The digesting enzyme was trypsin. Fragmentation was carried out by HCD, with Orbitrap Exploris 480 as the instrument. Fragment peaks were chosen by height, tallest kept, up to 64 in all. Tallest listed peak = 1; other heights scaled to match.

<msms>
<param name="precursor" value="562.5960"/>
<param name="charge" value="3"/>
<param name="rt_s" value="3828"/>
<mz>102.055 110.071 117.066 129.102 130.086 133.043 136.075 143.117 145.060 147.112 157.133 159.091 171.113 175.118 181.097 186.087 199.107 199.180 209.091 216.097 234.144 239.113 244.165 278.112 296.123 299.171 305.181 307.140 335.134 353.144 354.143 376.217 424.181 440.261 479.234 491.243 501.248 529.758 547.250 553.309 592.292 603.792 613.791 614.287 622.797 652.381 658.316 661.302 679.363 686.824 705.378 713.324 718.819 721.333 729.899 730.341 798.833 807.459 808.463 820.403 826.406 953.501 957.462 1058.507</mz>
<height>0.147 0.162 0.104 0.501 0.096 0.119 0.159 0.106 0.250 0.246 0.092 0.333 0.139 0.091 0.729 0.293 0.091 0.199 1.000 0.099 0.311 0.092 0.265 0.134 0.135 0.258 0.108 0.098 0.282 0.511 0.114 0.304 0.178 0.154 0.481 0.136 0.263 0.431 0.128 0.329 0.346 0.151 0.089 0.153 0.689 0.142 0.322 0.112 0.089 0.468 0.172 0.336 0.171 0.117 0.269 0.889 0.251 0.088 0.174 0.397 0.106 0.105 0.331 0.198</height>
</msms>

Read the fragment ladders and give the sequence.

The precursor ion at m/z 562.5960 carries charge 3+, so its neutral mass is 1684.766 Da.

y series, C-terminal residue first, counted from water plus a proton (19.018):
y1 147.112: +128.094 = K
y2 234.144: +87.032 = S
y3 305.181: +71.037 = A
y4 376.217: +71.036 = A
y5 491.243: +115.026 = D
y6 592.292: +101.049 = T
y7 705.378: +113.086 = L/I
y8 820.403: +115.025 = D
y9 957.462: +137.059 = H
y10 1058.507: +101.045 = T
Step from the final y ion to the whole peptide (MH+): 627.27 = residues not identified by this step

Together the steps give [gap 627.27]THDLTDAASK, with each open stretch written as its mass. L stands for leucine or isoleucine, which have the same mass.

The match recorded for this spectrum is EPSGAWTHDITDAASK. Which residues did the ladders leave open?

- EPSGAW: calculated 627.265, observed 627.27
The whole peptide comes to 1684.769 Da, against 1684.766 measured.

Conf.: 99%
Interpreted peaks: 102.055 (a(1)) | 110.071 (imm. H) | 117.066 (int. SG-CO) | 129.102 (y(1)-H2O) | 130.086 (y(1)-NH3) | 145.060 (int. SG) | 147.112 (y(1)) | 159.091 (imm. W) | 199.107 (a(2)) | 209.091 (b(2)-H2O) | 216.097 (int. SGA) | 234.144 (y(2)) | 239.113 (int. TH) | 296.123 (b(3)-H2O) | 305.181 (y(3)) | 353.144 (b(4)-H2O) | 354.143 (int. THD) | 376.217 (y(4)) | 424.181 (b(5)-H2O) | 479.234 (y(9)(2+)) | 491.243 (y(5)) | 529.758 (y(10)(2+)) | 592.292 (y(6)) | 613.791 (y(11)-H2O(2+)) | 614.287 (y(11)-NH3(2+)) | 622.797 (y(11)(2+)) | 658.316 (y(12)(2+)) | 686.824 (y(13)(2+)) | 705.378 (y(7)) | 721.333 (y(14)-H2O(2+)) | 730.341 (y(14)(2+)) | 820.403 (y(8)) | 957.462 (y(9)) | 1058.507 (y(10))
Likely also present: GQIIPDPC[Carbamidomethyl]PK, 2+, precursor 562.79. Ions: 186.087 (b(2)) | 244.165 (y(2)) | 299.171 (b(3)) | 501.248 (y(4)) | 713.324 (y(6)) | 826.406 (y(7))